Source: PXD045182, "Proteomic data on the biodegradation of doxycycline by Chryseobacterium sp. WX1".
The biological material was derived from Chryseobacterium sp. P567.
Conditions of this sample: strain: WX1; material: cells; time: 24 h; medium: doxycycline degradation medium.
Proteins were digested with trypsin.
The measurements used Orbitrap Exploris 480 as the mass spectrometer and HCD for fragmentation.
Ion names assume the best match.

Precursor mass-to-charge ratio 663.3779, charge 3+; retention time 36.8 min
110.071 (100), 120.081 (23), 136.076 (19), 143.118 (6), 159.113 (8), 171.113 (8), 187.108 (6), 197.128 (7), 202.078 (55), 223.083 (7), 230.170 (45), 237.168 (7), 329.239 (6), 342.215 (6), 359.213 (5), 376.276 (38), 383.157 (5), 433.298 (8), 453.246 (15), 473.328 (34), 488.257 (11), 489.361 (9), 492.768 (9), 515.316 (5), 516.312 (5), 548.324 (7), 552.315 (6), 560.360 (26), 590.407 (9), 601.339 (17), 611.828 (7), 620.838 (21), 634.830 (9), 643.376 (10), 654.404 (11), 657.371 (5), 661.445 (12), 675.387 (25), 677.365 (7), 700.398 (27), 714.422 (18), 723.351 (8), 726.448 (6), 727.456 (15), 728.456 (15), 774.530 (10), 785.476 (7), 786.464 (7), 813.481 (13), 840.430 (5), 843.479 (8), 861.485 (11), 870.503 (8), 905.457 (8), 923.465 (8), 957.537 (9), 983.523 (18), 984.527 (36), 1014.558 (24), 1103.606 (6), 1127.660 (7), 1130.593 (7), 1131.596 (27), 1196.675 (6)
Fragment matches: 376.276: y1 +K[TMT6plex] | 473.328: y2 +P | 237.168: y2^2+ | 560.360: y3 +S | 675.387: y4 +D | 861.485: y6 +SV | 329.239: b1 +[TMT6plex]-V | 515.316: b2 +W | 643.376: b3 +Q | 700.398: b4 +G | 813.481: b5 +I | 870.503: b6 +G | 957.537: b7 +S | 1014.558: b8 +G | 843.479: y6-H2O | 657.371: precursor-H2O^3+ | 230.170: intact tag
Putative IDs:
* [TMT6plex]-VWQGIGSGISVDSPK[TMT6plex] - 0.99
Calculated mass: 1987.1144 Da
Intensity explained: 32%
Bonds covered: 13 of 14
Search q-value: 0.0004
Order not shown by the fragments: S10-V11